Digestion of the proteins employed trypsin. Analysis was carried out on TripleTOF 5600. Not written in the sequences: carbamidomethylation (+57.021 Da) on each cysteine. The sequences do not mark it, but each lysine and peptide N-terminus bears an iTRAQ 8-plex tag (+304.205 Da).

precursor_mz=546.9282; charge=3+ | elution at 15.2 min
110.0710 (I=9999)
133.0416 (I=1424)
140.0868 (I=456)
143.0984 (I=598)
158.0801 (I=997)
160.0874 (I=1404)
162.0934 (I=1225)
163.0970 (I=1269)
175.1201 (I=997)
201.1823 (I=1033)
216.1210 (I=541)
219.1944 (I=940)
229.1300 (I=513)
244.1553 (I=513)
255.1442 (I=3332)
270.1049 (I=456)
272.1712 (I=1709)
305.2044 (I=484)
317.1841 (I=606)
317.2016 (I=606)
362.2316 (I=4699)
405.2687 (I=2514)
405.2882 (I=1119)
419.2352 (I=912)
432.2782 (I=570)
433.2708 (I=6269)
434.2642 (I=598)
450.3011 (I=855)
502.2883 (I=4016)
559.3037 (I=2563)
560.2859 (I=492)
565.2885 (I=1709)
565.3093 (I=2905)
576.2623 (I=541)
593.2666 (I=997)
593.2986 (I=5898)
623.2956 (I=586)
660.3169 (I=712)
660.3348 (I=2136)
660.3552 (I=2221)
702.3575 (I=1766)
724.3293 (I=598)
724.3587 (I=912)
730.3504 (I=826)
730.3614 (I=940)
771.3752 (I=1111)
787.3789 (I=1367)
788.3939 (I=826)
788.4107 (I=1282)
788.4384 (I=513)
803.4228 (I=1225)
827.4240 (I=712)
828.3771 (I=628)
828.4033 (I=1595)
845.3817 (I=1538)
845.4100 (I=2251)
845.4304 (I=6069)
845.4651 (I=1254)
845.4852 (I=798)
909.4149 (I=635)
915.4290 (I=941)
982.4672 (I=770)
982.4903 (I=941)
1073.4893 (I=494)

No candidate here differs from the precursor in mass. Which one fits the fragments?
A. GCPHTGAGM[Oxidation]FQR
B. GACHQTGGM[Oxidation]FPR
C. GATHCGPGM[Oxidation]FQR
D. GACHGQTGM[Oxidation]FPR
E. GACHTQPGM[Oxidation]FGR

Best fit: D

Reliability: 99%
Fragment matches: {"immonium H": 110.0710, "immonium C(cam)": 133.0416, "y1": 175.1201, "y2-NH3": 255.1442, "y2": 272.1712, "b1": 362.2316, "a2": 405.2687, "y3": 419.2352, "b2": 433.2708, "a3": 565.3093, "b3": 593.2986, "y5": 623.2956, "b11-NH3(2+)": 724.3293, "y6": 724.3587, "b4": 730.3614, "b5": 787.3789, "y8": 909.4149, "b6": 915.4290, "b8": 1073.4893}